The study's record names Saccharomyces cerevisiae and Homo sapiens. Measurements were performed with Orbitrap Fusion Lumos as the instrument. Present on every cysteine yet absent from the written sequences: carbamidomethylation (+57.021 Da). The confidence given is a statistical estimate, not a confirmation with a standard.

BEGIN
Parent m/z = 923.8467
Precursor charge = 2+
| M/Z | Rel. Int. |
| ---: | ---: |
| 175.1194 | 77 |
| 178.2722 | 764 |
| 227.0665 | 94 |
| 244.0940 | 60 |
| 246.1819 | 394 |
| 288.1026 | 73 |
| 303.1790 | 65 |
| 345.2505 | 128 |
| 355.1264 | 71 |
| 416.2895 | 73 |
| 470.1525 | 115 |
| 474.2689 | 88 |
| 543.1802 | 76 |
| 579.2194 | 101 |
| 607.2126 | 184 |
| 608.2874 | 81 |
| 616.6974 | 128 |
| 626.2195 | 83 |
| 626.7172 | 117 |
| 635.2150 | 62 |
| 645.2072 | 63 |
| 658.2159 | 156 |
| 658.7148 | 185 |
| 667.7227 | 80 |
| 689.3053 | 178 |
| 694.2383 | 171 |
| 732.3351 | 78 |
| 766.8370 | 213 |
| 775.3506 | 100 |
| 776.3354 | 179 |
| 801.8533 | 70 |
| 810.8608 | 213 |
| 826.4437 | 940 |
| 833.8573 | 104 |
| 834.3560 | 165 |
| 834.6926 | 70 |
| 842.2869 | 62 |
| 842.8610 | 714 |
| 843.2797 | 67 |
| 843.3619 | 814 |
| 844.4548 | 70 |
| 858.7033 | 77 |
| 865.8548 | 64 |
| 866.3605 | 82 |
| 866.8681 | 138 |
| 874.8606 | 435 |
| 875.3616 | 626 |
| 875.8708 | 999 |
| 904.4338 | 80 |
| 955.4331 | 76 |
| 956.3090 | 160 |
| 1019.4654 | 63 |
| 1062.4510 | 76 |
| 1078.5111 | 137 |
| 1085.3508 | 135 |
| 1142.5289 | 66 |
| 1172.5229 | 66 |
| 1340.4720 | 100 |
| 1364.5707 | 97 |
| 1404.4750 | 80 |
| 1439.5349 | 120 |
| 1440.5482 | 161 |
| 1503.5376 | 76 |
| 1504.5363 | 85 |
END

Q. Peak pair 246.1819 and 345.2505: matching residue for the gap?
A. Difference 99.0686, in line with valine (V) (residue mass 99.0684).

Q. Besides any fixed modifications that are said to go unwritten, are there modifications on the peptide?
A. Yes, the peptide is modified: acetylation on the N-terminus, phosphorylation on S1, oxidation on M7 and oxidation on M10.

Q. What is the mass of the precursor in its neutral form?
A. The value is 1845.679 Da, the product of (m/z − 1.00728) and 2.

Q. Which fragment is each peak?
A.
| m/z | ion |
|---|---|
| 246.1819 | y2 |
| 345.2505 | y3 |
| 416.2895 | y4 |
| 1142.5289 | y10 |
| 1078.5111 | y10-CH4SO |
| 689.3053 | y12-NH3(2+) |
| 810.8608 | y14-NH3(2+) |
| 227.0665 | b2-H3PO4 |
| 355.1264 | b3-H3PO4 |
| 470.1525 | b4-H3PO4 |
| 607.2126 | b5-H3PO4 |
| 694.2383 | b6-H3PO4 |
| 956.3090 | b8-H3PO4 |
| 1085.3508 | b9-H3PO4 |
| 543.1802 | b9-H3PO4(2+) |
| 616.6974 | b10-H3PO4(2+) |
| 1404.4750 | b12-H3PO4 |
| 1503.5376 | b13-H3PO4 |
| 842.2869 | b14-NH3(2+) |
| 874.8606 | parent-H3PO4(2+) |
| 875.3616 | parent-H3PO4(2+) M+1 |
| 875.8708 | parent-H3PO4(2+) M+2 |
| 1504.5363 | b13-H3PO4 M+1 |

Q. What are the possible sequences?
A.
  [+42.0106]-S[+79.9663]DQDHSM[+15.9949]DEM[+15.9949]TAVVK 99%

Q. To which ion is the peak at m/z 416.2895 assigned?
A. Peak at m/z 416.2895, assigned y4: the last 4 residues (AVVK), charge 1+.

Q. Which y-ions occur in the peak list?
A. y2, y3, y4 and y10.

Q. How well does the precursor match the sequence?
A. The theoretical value, m/z 923.8472, yields a relative error of -0.5 ppm.